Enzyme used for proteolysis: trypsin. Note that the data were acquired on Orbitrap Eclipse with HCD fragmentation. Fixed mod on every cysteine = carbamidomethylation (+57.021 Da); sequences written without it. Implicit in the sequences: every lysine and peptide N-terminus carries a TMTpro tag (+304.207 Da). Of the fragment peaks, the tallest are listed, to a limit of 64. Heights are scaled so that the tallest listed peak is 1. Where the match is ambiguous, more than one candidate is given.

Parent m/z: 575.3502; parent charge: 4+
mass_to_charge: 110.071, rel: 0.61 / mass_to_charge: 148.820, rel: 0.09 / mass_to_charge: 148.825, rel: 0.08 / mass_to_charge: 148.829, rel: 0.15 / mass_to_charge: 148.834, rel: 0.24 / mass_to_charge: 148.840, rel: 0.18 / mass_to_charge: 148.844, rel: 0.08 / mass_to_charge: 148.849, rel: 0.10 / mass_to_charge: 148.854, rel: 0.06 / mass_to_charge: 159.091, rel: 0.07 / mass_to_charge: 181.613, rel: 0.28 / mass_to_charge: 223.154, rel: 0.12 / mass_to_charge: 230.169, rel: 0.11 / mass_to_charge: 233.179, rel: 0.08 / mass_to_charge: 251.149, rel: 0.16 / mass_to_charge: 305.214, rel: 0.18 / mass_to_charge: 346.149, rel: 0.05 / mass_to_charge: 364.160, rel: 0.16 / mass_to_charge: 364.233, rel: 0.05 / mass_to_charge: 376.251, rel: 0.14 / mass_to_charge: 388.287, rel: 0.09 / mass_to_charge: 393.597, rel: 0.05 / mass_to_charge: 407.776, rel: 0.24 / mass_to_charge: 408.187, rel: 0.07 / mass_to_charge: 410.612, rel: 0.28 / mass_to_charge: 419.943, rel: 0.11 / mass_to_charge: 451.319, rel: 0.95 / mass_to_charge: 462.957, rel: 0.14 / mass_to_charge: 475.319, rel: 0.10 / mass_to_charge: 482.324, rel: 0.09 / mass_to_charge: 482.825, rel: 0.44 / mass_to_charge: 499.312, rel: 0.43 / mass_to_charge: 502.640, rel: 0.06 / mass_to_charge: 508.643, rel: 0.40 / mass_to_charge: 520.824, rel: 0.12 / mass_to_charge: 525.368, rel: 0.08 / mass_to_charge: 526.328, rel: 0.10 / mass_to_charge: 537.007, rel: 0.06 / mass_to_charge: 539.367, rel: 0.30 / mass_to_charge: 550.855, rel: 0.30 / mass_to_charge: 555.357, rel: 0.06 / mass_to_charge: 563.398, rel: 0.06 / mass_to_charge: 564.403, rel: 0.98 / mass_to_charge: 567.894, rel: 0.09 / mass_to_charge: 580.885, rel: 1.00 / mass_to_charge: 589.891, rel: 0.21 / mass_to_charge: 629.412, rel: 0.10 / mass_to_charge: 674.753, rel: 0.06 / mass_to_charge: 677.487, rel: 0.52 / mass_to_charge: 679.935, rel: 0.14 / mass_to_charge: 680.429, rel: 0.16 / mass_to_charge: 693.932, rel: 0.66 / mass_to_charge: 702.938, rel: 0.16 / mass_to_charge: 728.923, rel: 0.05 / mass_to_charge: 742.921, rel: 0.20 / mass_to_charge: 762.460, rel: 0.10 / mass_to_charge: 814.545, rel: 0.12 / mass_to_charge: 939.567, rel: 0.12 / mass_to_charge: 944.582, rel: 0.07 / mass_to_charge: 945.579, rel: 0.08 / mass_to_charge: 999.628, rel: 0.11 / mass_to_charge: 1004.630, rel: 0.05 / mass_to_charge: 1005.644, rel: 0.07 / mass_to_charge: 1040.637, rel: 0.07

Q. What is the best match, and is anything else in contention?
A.
#1 AVGKLT[Phospho]PEHLIK (confidence 99%)

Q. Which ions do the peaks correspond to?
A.
H immonium 110.071
internal HL-CO 223.154
internal HL 251.149
cleaved tag 305.214
internal PEH-H2O 346.149
internal PEH 364.160
internal HLI 364.233
b(1) 376.251
y(4)²⁺ 407.776
y(1) 451.319
b(2) 475.319
b(4)²⁺ 482.825
y(6)²⁺ 520.824
b(5)²⁺ 539.367
prec-H3PO4⁴⁺ 550.855
y(2) 564.403
b(6)-H3PO4²⁺ 580.885
b(7)-H3PO4²⁺ 629.412
y(3) 677.487
b(8)-H3PO4²⁺ 693.932
b(8)²⁺ 742.921
b(9)-H3PO4²⁺ 762.460
y(4) 814.545
y(6) 1040.637

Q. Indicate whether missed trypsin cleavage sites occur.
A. No cut occurred after K4, so the count is 1.

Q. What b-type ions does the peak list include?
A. b1, b2, b4, b5 and b8.